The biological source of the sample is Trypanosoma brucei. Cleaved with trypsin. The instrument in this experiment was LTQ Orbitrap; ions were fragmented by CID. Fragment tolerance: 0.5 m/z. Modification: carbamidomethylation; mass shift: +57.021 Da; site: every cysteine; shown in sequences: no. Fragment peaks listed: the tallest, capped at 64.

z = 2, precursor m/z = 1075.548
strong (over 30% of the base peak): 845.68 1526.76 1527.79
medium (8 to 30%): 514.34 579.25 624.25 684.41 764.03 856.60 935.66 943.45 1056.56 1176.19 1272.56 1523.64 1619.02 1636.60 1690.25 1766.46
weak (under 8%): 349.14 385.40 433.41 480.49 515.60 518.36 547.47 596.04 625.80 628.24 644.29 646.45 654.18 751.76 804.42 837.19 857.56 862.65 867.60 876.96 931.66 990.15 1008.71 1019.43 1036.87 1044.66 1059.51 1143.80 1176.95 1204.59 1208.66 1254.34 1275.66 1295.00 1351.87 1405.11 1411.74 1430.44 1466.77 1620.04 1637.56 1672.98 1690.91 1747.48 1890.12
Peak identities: y15+ at 1526.76, y15+ isotope at 1527.79, y16++ at 845.68, b16+ at 1636.60, y10+ at 1056.56, y9+ at 943.45, y6+ at 684.41, y4+ at 514.34, b5+ at 624.25, y15++ at 764.03, y18-H2O++ at 935.66, b16-H2O+ at 1619.02, b15+ at 1523.64, y8+ at 856.60, b14+ at 1466.77, y3+ at 385.40, b16+ isotope at 1637.56, b16-H2O+ isotope at 1620.04, y8+ isotope at 857.56, b13+ at 1351.87, a4+ at 433.41, y14-H2O+ at 1411.74
Proposed peptide: FDVVYPSAQSLSGDGIEPLR
Confidence: 99%
Alternatives: -
Modifications: none
Intensity explained: 61%
Bond coverage: 10 of 19
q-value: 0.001
Protein: Chaperone protein DnaJ, putative (30J2.30, Q585V4)
Protein's organism: Trypanosoma brucei